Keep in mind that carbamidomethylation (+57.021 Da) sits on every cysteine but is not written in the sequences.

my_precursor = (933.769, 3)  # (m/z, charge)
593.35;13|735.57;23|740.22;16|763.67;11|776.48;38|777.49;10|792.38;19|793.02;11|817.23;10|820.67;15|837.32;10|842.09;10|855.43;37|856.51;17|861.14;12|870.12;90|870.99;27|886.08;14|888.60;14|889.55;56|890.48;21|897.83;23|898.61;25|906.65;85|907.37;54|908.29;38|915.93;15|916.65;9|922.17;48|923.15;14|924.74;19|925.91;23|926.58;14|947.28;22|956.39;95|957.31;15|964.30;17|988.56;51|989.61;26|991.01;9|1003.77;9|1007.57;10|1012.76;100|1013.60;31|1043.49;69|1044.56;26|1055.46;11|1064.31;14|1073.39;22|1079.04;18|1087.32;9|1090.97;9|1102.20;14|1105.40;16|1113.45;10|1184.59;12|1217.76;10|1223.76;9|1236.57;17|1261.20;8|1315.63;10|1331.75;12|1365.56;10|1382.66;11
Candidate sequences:
#1 ELGYEAIIVNNNPETVSTDFDTSDR, probability 0.90
Molecular formula: C119H183N31O47 | Theoretical neutral mass: 2798.2883 Da | Explained intensity: 51% | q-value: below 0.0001 | Protein match: Carbamoyl phosphate synthase large chain (carB, A0ABT5UR16) | Protein's organism: Eubacterium limosum | Precursor neutral mass: 2798.285 Da | Order not fixed by the main ion series: E1-I7, P13-V16, D19-F20, D21-R25
Explained peaks:
y5 593.35
y13 2+ 735.57
b7 776.48
b7 M+1 777.49
y14 2+ 792.38
y7 855.43
y7 M+1 856.51
b16-H2O 2+ 870.12
b8 889.55
b8 M+1 890.48
y16 2+ 906.65
y8 956.39
y8 M+1 957.31
b9 988.56
b9 M+1 989.61
y18 2+ 1012.76
y9 1043.49
y9 M+1 1044.56

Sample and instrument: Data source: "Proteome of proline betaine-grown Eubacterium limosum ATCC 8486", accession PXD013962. Sample origin: Eubacterium limosum. Sample conditions: strain: ATCC 8486; material: cells; medium: defined medium with 50 mM proline betaine; treatment: growth substrate proline betaine. The proteins were cleaved with trypsin. Mass spectrometer: Orbitrap Fusion. Low-resolution MS/MS; allow 0.5 m/z on fragment masses.